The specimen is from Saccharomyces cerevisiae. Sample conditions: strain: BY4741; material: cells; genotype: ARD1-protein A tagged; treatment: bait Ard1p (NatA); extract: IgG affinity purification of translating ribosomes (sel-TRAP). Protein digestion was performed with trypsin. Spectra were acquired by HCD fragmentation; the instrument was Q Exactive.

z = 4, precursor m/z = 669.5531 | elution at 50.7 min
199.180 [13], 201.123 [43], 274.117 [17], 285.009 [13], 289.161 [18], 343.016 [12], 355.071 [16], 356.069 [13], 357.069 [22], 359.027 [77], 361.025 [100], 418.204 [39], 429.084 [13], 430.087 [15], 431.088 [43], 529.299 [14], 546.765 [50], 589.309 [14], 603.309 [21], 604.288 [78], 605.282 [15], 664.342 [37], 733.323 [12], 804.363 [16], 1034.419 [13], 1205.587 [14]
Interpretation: IIGSHHDFQGLYSWDDAEWENR
Confidence in the match: 90%
Formula: C120H163N33O38; Theoretical neutral mass: 2674.1837 Da; Bonds covered: 8 of 21; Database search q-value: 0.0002; Organism: Saccharomyces cerevisiae; Neutral mass: 2674.183 Da
Interpreted peaks:
* 199.180 = a2
* 289.161 = y2
* 418.204 = y3
* 546.765 = b10 2+
* 603.309 = b11 2+
* 604.288 = y4
* 733.323 = y5
* 804.363 = y6
* 1034.419 = y8
* 1205.587 = b11